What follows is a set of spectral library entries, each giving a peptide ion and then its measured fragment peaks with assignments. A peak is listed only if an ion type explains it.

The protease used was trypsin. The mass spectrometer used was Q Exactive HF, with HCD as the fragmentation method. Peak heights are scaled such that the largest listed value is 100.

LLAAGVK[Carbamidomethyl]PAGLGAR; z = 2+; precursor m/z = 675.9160
175.119 16 y1
199.181 36 a2
227.176 37 b2
298.213 26 b3
413.749 9 y8^2+
426.271 6 b5
491.793 16 y10^2+
562.831 22 y12^2+
619.370 10 y13^2+
641.373 100 y7
826.490 25 y8
925.558 10 y9
982.578 38 y10
1053.616 23 y11
1124.654 25 y12
Confidence: 0.90